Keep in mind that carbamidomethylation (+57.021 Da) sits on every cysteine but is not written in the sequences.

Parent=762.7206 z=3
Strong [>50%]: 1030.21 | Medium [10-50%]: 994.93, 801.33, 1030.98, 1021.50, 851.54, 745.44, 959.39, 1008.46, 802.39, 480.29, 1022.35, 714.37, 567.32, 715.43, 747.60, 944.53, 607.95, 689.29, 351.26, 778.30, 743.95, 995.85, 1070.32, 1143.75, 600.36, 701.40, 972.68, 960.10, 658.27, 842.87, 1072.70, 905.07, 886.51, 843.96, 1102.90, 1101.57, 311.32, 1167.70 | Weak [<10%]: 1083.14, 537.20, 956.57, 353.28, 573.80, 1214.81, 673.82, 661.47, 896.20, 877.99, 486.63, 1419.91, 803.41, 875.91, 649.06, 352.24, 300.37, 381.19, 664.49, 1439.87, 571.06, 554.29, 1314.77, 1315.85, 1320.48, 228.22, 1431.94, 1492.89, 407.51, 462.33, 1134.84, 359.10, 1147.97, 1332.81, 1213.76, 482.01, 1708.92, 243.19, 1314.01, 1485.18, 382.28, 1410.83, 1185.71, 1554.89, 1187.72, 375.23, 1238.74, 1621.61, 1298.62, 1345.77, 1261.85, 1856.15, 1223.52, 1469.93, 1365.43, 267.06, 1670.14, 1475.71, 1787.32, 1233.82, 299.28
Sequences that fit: {"NLATTVTEEILEK(carb)SFSEFGK": "good"}
Chemical formula: C101H160N24O36
Monoisotopic mass: 2285.1427 Da
Error: -1.2 ppm
Bonds covered: 13 of 19
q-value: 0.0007
Precursor neutral mass: 2285.140 Da
Residues whose order the peaks leave open: N1-L2, T4-V6, F18-K20
Matched peaks:
ion	m/z
b2	228.22
b3	299.28
y3	351.26
y4-H2O	462.33
y4	480.29
b10^2	537.20
y5	567.32
b6	600.36
y10^2	607.95
b12-H2O^2	649.06
b12^2	658.27
y11^2	664.49
b7	701.40
y6	714.37
y7	801.33
b15-H2O^2	851.54
b9 or b17-H2O^2	959.39
y8	972.68
y17^2	994.93
y18-NH3^2 or y18-H2O^2	1021.50
y18^2	1030.21
b10	1072.70
y9	1101.57
b11-H2O	1167.70
b11	1185.71
b12	1314.77
b12 iso1	1315.85
b14-H2O	1554.89

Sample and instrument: The study covers Homo sapiens and Mus musculus. The sample: method: CID, ion trap MS/MS peak list (MaxQuant). The digestion used trypsin. The fragment scans are low resolution (about ±0.5 m/z).